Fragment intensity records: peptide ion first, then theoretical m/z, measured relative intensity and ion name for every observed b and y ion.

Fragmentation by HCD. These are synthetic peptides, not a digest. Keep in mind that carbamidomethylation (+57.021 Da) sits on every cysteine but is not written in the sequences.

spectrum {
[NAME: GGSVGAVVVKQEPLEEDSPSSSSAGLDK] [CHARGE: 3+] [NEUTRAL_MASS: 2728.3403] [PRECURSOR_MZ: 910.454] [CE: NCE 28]
147.113 Th / 14 [y1]
202.082 Th / 29 [b3]
301.151 Th / 22 [b4]
429.209 Th / 28 [b6]
432.245 Th / 14 [y4]
474.735 Th / 24 [y10++]
528.278 Th / 25 [b7]
590.314 Th / 12 [y6]
627.346 Th / 11 [b8]
677.346 Th / 18 [y7]
726.414 Th / 17 [b9]
764.378 Th / 10 [y8]
809.876 Th / 27 [y16++]
851.411 Th / 18 [y9]
874.397 Th / 13 [y17++]
948.463 Th / 100 [y10]
1002.474 Th / 27 [y19++]
1035.495 Th / 35 [y11]
1052.008 Th / 28 [y20++]
1101.542 Th / 42 [y21++]
1111.611 Th / 31 [b12]
1150.522 Th / 36 [y12]
1151.076 Th / 41 [y22++]
1186.595 Th / 12 [y23++]
1215.106 Th / 56 [y24++]
1279.565 Th / 23 [y13]
1408.607 Th / 24 [y14]
1618.744 Th / 26 [y16]
}

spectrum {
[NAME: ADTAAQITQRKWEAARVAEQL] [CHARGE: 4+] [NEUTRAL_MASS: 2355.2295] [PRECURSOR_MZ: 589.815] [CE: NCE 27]
132.102 Th / 75 [y1]
187.071 Th / 79 [b2]
260.160 Th / 7 [y2]
288.119 Th / 26 [b3]
359.156 Th / 9 [b4]
430.193 Th / 5 [b5]
524.271 Th / 4 [b14+++]
559.309 Th / 8 [y5]
592.823 Th / 9 [b11++]
600.336 Th / 8 [y15+++]
633.006 Th / 5 [b17+++]
643.022 Th / 9 [y16+++]
656.685 Th / 7 [b18+++]
666.701 Th / 55 [y17+++]
690.380 Th / 59 [y18+++]
699.699 Th / 68 [b19+++]
724.062 Th / 94 [y19+++]
728.905 Th / 5 [y12++]
742.386 Th / 100 [b20+++]
762.405 Th / 41 [y20+++]
786.447 Th / 6 [y7]
843.458 Th / 20 [y14++]
857.484 Th / 6 [y8]
900.000 Th / 18 [y15++]
964.029 Th / 8 [y16++]
999.548 Th / 13 [y17++]
1049.045 Th / 10 [b19++]
}

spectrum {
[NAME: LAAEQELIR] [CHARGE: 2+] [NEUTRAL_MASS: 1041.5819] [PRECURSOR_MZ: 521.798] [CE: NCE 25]
175.119 Th / 11 [y1]
185.128 Th / 52 [b2]
256.166 Th / 13 [b3]
288.203 Th / 8 [y2]
329.698 Th / 3 [y5++]
385.208 Th / 6 [b4]
394.219 Th / 3 [y6++]
401.287 Th / 7 [y3]
429.738 Th / 17 [y7++]
465.256 Th / 7 [y8++]
530.330 Th / 14 [y4]
642.309 Th / 2 [b6]
658.388 Th / 31 [y5]
755.393 Th / 3 [b7]
787.431 Th / 28 [y6]
858.468 Th / 100 [y7]
868.477 Th / 2 [b8]
929.505 Th / 30 [y8]
}

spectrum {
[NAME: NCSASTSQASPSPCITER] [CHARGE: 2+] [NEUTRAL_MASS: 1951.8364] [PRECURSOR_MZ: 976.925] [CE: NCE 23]
175.119 Th / 5 [y1]
275.081 Th / 13 [b2]
304.162 Th / 2 [y2]
362.113 Th / 4 [b3]
405.209 Th / 18 [y3]
433.150 Th / 8 [b4]
518.293 Th / 2 [y4]
520.182 Th / 7 [b5]
621.230 Th / 4 [b6]
708.262 Th / 4 [b7]
775.377 Th / 28 [y6]
836.320 Th / 12 [b8]
839.889 Th / 7 [y16++]
862.409 Th / 2 [y7]
907.357 Th / 33 [b9]
919.904 Th / 4 [y17++]
959.461 Th / 100 [y8]
994.389 Th / 36 [b10]
1046.494 Th / 54 [y9]
1117.531 Th / 28 [y10]
1178.474 Th / 10 [b12]
1245.589 Th / 11 [y11]
1332.621 Th / 16 [y12]
1433.669 Th / 7 [y13]
1520.701 Th / 8 [y14]
1548.642 Th / 5 [b15]
1678.770 Th / 2 [y16]
}

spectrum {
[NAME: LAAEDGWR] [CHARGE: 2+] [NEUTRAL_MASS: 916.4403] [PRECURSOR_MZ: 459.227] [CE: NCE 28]
175.119 Th / 4 [y1]
185.128 Th / 40 [b2]
256.166 Th / 5 [b3]
367.167 Th / 3 [y6++]
385.208 Th / 1 [b4]
402.685 Th / 2 [y7++]
418.220 Th / 17 [y3]
533.247 Th / 20 [y4]
662.289 Th / 23 [y5]
733.326 Th / 100 [y6]
804.363 Th / 43 [y7]
}

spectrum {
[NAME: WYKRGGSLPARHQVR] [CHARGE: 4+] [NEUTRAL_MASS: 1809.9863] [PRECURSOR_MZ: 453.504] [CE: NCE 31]
175.119 Th / 12 [y1]
288.503 Th / 3 [y7+++]
402.246 Th / 2 [y3]
424.904 Th / 1 [b11+++]
432.252 Th / 21 [y7++]
445.257 Th / 9 [y12+++]
487.955 Th / 33 [y13+++]
532.310 Th / 4 [y9++]
539.305 Th / 4 [y4]
542.310 Th / 100 [y14+++]
560.820 Th / 1 [y10++]
589.331 Th / 6 [y11++]
}

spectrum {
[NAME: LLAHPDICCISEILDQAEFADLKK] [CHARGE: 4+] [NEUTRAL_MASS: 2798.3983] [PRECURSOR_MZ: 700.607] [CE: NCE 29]
147.113 Th / 17 [y1]
227.175 Th / 29 [b2]
275.208 Th / 9 [y2]
324.179 Th / 4 [b6++]
388.292 Th / 9 [y3]
435.271 Th / 14 [b4]
460.737 Th / 18 [b8++]
503.319 Th / 11 [y4]
540.752 Th / 18 [b9++]
574.356 Th / 7 [y5]
582.798 Th / 15 [y10++]
597.294 Th / 10 [b10++]
627.320 Th / 8 [y16+++]
639.340 Th / 31 [y11++]
640.810 Th / 8 [b11++]
647.351 Th / 12 [b6]
695.882 Th / 30 [y12++]
705.331 Th / 9 [b12++]
721.424 Th / 15 [y6]
760.435 Th / 44 [b7]
803.920 Th / 100 [y14++]
850.467 Th / 23 [y7]
860.462 Th / 37 [y15++]
920.466 Th / 31 [b8]
921.504 Th / 31 [y8]
940.477 Th / 21 [y16++]
1080.496 Th / 23 [b9]
1164.589 Th / 26 [y10]
1277.674 Th / 10 [y11]
}

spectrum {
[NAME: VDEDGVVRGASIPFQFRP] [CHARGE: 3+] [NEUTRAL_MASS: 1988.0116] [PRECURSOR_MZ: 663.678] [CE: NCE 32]
116.071 Th / 5 [y1]
215.103 Th / 33 [b2]
344.145 Th / 4 [b3]
396.214 Th / 38 [y6++]
419.240 Th / 4 [y3]
543.265 Th / 4 [b11++]
547.299 Th / 15 [y4]
687.886 Th / 14 [y12++]
694.367 Th / 23 [y5]
737.420 Th / 9 [y13++]
765.931 Th / 58 [y14++]
791.420 Th / 99 [y6]
823.444 Th / 40 [y15++]
887.965 Th / 99 [y16++]
937.481 Th / 4 [b17++]
945.479 Th / 100 [y17++]
991.536 Th / 5 [y8]
998.490 Th / 4 [b10]
1085.522 Th / 26 [b11]
1119.595 Th / 4 [y10]
1198.606 Th / 25 [b12]
}